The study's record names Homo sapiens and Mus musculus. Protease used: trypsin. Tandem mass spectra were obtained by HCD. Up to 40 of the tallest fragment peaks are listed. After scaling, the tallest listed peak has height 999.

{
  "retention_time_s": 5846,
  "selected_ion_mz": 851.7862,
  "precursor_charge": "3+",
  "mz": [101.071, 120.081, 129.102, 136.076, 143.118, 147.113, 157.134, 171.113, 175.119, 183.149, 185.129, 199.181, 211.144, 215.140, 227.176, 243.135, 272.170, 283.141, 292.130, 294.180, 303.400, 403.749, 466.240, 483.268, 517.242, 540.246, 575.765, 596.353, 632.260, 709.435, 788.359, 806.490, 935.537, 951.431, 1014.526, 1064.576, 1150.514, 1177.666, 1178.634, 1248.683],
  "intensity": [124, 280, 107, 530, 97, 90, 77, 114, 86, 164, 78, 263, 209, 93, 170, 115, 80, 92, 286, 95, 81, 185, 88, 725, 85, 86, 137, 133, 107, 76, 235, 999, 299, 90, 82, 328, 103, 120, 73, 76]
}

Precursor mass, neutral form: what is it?
Applying (m/z − 1.00728) × 3 yields 2552.337 Da.

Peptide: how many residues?
Peptide length = 23 residues.

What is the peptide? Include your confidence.
1. LIPANYADGVYQALEEPLLPNPR (99%)

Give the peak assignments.
| m/z | ion |
|---|---|
| 101.071 | imm(Q) |
| 136.076 | imm(Y) |
| 157.134 | int(AL-CO) |
| 175.119 | y1 |
| 183.149 | int(IP-CO) |
| 185.129 | int(AL) |
| 199.181 | a2 |
| 211.144 | int(IP) |
| 215.140 | int(LE-CO) |
| 227.176 | b2 |
| 243.135 | int(LE) |
| 272.170 | y2 |
| 283.141 | int(PAN) |
| 292.130 | int(YQ) |
| 403.749 | y7(2+) |
| 466.240 | y4-NH3 |
| 483.268 | y4 |
| 517.242 | int(PANYA) |
| 596.353 | y5 |
| 709.435 | y6 |
| 806.490 | y7 |
| 935.537 | y8 |
| 1014.526 | b10 |
| 1064.576 | y9 |
| 1177.666 | y10 |

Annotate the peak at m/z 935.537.
It is y8 at m/z 935.537: the last 8 residues (EPLLPNPR), charge 1+.

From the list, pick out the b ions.
b2 and b10.

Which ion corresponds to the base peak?
The signal at m/z 806.490 is annotated y7: the last 7 residues (PLLPNPR), charge 1+.